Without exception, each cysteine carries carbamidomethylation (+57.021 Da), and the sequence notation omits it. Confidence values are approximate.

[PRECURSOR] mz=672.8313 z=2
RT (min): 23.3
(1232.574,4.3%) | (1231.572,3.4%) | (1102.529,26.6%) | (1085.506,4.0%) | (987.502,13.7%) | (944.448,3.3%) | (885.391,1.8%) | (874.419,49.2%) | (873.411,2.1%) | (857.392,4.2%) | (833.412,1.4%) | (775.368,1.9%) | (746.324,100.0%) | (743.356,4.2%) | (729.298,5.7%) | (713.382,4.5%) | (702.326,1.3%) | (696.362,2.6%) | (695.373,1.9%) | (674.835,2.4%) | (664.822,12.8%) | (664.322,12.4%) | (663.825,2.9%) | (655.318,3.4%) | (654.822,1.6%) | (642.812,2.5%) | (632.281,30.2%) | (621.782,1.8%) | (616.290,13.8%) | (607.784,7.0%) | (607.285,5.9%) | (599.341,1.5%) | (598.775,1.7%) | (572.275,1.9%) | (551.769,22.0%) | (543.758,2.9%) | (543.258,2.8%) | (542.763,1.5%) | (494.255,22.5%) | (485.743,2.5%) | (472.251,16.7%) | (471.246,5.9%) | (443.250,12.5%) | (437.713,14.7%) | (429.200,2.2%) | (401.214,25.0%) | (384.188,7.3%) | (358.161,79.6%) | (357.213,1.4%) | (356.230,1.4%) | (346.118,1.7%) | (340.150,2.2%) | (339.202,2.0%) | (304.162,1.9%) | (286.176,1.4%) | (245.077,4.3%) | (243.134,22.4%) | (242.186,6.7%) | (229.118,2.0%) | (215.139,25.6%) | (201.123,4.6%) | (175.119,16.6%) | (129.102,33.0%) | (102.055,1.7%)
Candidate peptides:
1) LEDLKNCAPER, probability 99%
Mods: only the fixed ones
Theoretical neutral mass: 1343.6503 Da
Precursor error: -1.7 ppm
Explained intensity: 91%
Cleavages seen: 10 of 10
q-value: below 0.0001
Measured neutral mass: 1343.648 Da
Fragment assignments: 102.055 -> imm(E), 175.119 -> y1, 201.123 -> DL-CO internal, 215.139 -> a2, 229.118 -> DL internal, 242.186 -> LK internal, 243.134 -> b2, 245.077 -> ED internal, 304.162 -> y2, 340.150 -> b3-H2O, 346.118 -> NCA internal, 356.230 -> LKN internal, 357.213 -> DLK internal, 358.161 -> b3, 384.188 -> y3-NH3, 401.214 -> y3, 429.200 -> y7-NH3(2+), 437.713 -> y7(2+), 443.250 -> a4, 471.246 -> b4, 472.251 -> y4, 485.743 -> y8-NH3(2+), 494.255 -> y8(2+), 542.763 -> y9-H2O(2+), 543.258 -> y9-NH3(2+), 543.758 -> y9-NH3(2+) iso1, 551.769 -> y9(2+), 599.341 -> b5, 607.285 -> y10-H2O(2+), 607.784 -> y10-H2O(2+) iso1, 616.290 -> y10(2+), 632.281 -> y5, 663.825 -> precursor-H2O(2+), 664.322 -> precursor-NH3(2+), 664.822 -> precursor-NH3(2+) iso1, 695.373 -> b6-H2O, 696.362 -> b6-NH3, 713.382 -> b6, 729.298 -> y6-NH3, 746.324 -> y6, 857.392 -> y7-NH3, 873.411 -> b7, 874.419 -> y7, 944.448 -> b8, 987.502 -> y8, 1085.506 -> y9-NH3, 1102.529 -> y9, 1231.572 -> y10, 1232.574 -> y10 iso1

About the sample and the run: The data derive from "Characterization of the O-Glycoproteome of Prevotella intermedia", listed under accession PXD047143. Taxonomy: Prevotella intermedia ATCC 25611 = DSM 20706. Recorded for this sample: strain: ATCC 25611. Proteins were digested with trypsin. The peptides were measured on Orbitrap Fusion Lumos.